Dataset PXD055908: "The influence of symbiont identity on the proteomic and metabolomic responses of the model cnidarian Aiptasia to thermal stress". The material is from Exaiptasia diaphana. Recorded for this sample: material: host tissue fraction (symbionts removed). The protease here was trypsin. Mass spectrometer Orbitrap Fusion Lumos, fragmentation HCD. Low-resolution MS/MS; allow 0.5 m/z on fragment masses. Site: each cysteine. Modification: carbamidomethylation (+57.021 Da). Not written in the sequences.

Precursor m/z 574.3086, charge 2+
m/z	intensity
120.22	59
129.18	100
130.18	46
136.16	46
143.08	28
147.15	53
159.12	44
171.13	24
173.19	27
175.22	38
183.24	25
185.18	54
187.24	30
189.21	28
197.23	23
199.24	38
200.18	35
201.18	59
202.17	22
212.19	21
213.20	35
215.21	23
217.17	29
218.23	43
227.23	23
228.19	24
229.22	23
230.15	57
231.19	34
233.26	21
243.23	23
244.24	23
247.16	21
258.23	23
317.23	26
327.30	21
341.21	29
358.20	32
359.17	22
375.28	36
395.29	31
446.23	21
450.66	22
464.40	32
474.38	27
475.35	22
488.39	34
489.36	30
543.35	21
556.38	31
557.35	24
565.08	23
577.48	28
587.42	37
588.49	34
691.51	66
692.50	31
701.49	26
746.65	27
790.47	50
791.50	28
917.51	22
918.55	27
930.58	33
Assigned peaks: 120.22 -> imm F, 129.18 -> y1-H2O, 147.15 -> y1, 212.19 -> b2-H2O, 218.23 -> y2, 230.15 -> b2, 317.23 -> y3, 341.21 -> b3-NH3, 358.20 -> b3, 464.40 -> y4, 543.35 -> a5, 577.48 -> y5, 691.51 -> y6, 692.50 -> y6 iso1, 790.47 -> y7, 791.50 -> y7 iso1, 918.55 -> y8, 930.58 -> b8
Best hit: DNQVNLFVAK (prob. 0.99)
Mods: none
Formula: C51H82N14O16
Calculated monoisotopic mass: 1146.6033 Da
Error: -0.6 ppm
Share of listed intensity explained: 35%
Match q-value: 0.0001
Observed mass: 1146.603 Da
Residues whose order the peaks leave open: D1-N2